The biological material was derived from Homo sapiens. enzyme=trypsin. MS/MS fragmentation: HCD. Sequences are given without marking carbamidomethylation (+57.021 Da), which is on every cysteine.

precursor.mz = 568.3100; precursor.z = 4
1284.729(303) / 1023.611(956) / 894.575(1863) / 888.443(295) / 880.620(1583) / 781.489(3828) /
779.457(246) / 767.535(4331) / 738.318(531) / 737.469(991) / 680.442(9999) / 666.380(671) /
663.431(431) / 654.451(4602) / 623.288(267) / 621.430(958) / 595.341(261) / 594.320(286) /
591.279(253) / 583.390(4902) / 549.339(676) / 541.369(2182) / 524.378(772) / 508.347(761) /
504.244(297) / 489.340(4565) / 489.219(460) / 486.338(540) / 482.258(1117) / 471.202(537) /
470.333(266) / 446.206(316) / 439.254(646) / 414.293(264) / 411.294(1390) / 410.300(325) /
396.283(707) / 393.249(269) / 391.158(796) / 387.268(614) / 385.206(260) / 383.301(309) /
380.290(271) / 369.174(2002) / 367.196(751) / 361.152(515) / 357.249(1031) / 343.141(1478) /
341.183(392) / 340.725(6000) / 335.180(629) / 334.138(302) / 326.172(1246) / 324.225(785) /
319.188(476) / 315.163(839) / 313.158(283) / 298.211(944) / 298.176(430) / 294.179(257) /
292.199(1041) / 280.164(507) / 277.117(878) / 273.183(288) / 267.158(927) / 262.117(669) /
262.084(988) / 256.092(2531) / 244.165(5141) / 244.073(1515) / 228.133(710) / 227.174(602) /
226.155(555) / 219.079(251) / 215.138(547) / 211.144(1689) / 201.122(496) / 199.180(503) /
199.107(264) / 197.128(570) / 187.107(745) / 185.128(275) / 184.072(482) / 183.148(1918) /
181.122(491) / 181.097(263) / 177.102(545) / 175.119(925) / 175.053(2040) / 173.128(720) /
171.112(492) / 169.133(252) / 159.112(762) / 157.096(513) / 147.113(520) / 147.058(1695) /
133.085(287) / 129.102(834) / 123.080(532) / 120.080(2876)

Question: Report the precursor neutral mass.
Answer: Mass (neutral) 2269.211 Da, computed as (m/z − 1.00728) × 4.

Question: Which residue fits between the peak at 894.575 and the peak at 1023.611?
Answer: Taking the difference yields 129.036, in agreement with glutamate (E), residue mass 129.043.

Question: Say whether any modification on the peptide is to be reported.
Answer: Yes; carbamylation on the N-terminus.

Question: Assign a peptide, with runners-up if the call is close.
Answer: [Carbamyl]-MSVQPTVSLGGFEITPPVVLR
Conf.: very high
Close rivals: none

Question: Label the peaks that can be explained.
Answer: {"immonium F": 120.080, "a1": 147.058, "b1": 175.053, "y1": 175.119, "LGG internal": 228.133, "b2-H2O": 244.073, "b2": 262.084, "GGF internal": 262.117, "PTV-H2O internal": 280.164, "y5^2+": 292.199, "PPV internal": 294.179, "PTV internal": 298.176, "SVQ internal": 315.163, "GFE internal": 334.138, "y6^2+": 340.725, "b3-H2O": 343.141, "b3": 361.152, "PTVS internal": 385.206, "y3": 387.268, "GGFE internal": 391.158, "PPVV internal": 393.249, "b4-H2O": 471.202, "y4": 486.338, "y5": 583.390, "y6": 680.442, "y7": 781.489, "y8": 894.575, "y9": 1023.611, "y12": 1284.729}

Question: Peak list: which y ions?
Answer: y1, y3, y4, y5, y6, y7, y8, y9 and y12.

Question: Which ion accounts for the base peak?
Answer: The identity of the m/z 680.442 peak is y6: the last 6 residues (PPVVLR), charge 1+.